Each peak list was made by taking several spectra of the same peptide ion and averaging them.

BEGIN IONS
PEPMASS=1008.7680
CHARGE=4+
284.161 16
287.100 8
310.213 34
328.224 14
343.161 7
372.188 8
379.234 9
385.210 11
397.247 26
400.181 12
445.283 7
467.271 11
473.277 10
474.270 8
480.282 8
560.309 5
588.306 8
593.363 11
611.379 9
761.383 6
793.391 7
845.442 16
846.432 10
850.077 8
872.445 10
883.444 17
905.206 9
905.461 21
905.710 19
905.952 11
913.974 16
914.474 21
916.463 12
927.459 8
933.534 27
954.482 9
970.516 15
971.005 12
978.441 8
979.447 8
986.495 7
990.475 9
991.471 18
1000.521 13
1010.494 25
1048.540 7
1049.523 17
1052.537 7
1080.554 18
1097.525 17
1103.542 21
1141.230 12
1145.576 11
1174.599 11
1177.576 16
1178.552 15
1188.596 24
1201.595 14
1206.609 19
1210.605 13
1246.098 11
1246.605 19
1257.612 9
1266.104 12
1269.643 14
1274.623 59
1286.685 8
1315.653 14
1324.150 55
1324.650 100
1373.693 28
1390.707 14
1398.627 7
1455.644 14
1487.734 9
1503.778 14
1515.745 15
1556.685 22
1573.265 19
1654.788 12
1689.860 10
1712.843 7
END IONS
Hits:
1) LLTSPVLYN(deam)GNLVVGDSEGYLHWINVEDGRFVAQQK - 0.85
2) LLTSPVLYNGN(deam)LVVGDSEGYLHWINVEDGRFVAQQK - 0.10
Modifications: deamidation on N9
Explained intensity: 69%
Protein match: Outer membrane protein assembly factor BamB (bamB, P77774)
Species: Escherichia coli
Order not fixed by the main ion series: L1-T3, P5-V6, G10-L12, S17-E18, G19-Y20, N25-V26, G29-V32, Q34-K36
Annotation, assuming the first: 284.161 (internal SPV), 287.100 (internal N(deam)GN), 310.213 (b3-H2O), 328.224 (b3), 343.161 (internal NVE), 385.210 (internal TSPV), 397.247 (b4-H2O), 400.181 (internal N(deam)GNL), 467.271 (y8++), 473.277 (internal PVLY), 474.270 (y4), 588.306 (internal PVLYN(deam)), 593.363 (b6-H2O), 611.379 (b6), 845.442 (y14++), 850.077 (y22+++), 905.461 (y15-NH3++), 905.952 (y15-NH3++ 13C), 913.974 (y15++), 914.474 (y15++ 13C), 933.534 (y8), 970.516 (y16++), 971.005 (y16++ 13C), 1048.540 (y9), 1080.554 (y18++), 1103.542 (y29+++), 1141.230 (y30+++), 1177.576 (y10), 1188.596 (y20++), 1206.609 (y32+++), 1210.605 (b33+++), 1246.098 (y21++), 1246.605 (y21++ 13C), 1266.104 (y22-NH3++), 1269.643 (b12-NH3), 1274.623 (y22++), 1286.685 (b12), 1315.653 (y23-NH3++), 1324.150 (y23++), 1324.650 (y23++ 13C), 1373.693 (y24++), 1390.707 (y12), 1503.778 (y13), 1515.745 (y27++), 1573.265 (y28++), 1654.788 (y29++), 1689.860 (y14)

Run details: The sample was obtained from Escherichia coli. Peptides were fragmented with HCD.